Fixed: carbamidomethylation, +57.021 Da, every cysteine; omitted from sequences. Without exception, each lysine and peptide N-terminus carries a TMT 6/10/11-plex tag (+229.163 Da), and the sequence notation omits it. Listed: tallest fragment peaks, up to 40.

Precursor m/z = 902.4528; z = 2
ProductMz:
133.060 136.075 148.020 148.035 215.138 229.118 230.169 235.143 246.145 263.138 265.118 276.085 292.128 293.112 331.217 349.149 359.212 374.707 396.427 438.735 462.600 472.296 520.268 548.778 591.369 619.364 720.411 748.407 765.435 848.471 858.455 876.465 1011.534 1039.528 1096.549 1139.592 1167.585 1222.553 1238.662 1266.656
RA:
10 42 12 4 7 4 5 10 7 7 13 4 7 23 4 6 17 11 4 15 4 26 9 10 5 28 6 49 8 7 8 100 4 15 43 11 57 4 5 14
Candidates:
1. ELFEQYGAVYEIN - 99%
Elemental formula: C81[13C]4H123N16[15N]O26; Theoretical neutral mass: 1802.8930 Da; Error: -1.1 ppm; Share of listed intensity explained: 86%; Cleavages seen: 11 of 12; Neutral mass: 1802.891 Da
Fragment annotation:
- 133.060: y1
- 136.075: Imm-Y
- 229.118: y2-NH3
- 230.169: tag ion
- 235.143: int. VY-CO
- 246.145: y2
- 263.138: int. VY
- 265.118: int. YE-CO
- 292.128: int. QY
- 293.112: int. YE
- 331.217: a1
- 349.149: int. QYG
- 359.212: b1
- 472.296: b2
- 591.369: a3
- 619.364: b3
- 720.411: a4
- 748.407: b4
- 848.471: a5
- 858.455: b5-H2O
- 876.465: b5
- 1011.534: a6
- 1039.528: b6
- 1096.549: b7
- 1139.592: a8
- 1167.585: b8
- 1238.662: a9
- 1266.656: b9

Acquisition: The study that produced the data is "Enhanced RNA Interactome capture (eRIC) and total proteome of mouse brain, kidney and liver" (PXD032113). Species: Mus musculus. Conditions of this sample: strain: C57BL/6J; genotype: wild type. Peptides were generated by digestion with trypsin. The instrument used was Orbitrap Fusion Lumos.